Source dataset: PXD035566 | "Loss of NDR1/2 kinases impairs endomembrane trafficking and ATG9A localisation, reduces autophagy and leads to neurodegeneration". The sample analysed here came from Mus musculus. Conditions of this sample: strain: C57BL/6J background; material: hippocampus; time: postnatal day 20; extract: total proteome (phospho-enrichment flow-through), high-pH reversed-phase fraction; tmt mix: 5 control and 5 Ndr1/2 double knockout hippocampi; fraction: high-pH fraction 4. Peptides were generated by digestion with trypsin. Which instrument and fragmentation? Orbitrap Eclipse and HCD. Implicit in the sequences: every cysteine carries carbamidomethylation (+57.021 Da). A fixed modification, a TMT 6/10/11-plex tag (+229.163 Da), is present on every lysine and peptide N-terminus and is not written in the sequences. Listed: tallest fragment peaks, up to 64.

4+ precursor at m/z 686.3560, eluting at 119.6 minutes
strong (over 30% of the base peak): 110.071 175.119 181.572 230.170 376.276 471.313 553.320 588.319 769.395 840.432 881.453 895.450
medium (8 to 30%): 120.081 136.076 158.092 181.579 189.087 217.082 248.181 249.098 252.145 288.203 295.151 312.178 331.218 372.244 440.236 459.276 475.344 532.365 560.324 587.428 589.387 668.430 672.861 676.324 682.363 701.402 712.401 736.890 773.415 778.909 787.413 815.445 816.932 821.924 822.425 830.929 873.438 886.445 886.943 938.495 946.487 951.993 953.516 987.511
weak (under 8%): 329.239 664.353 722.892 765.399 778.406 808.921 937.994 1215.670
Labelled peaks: 110.071 imm(H); 158.092 y1-NH3; 175.119 y1; 189.087 int(TS); 217.082 int(SE); 230.170 tag ion; 295.151 y2-NH3; 312.178 y2; 331.218 b1; 440.236 y3; 459.276 b2; 553.320 y4; 560.324 a3; 588.319 b3; 664.353 y5-H2O; 672.861 b9(2+); 682.363 y5; 701.402 b4; 736.890 b10(2+); 769.395 y6; 778.406 b11-H2O(2+); 778.909 b11-H2O(2+)+i; 787.413 b11(2+); 815.445 b5; 821.924 b12-H2O(2+); 822.425 y7-H2O; 830.929 b12(2+); 840.432 y7; 886.445 b13-H2O(2+); 886.943 b13-NH3(2+); 895.450 b13(2+); 946.487 b6; 951.993 b14(2+); 953.516 y8; 987.511 b15(2+); 1215.670 b8
ID: TQELNMLREQTSELASELQHR (prob. 0.99)
Formula: C111[13C]4H193N34[15N]O40S; Calculated mass: 2741.3969 Da; Explained intensity: 68%; Bonds covered: 19 of 20; From protein: GRIP1-associated protein 1 (Gripap1, Q8VD04); Position in protein: 318-338; Precursor neutral mass: 2741.395 Da; Residues the ladder does not order: L7-R8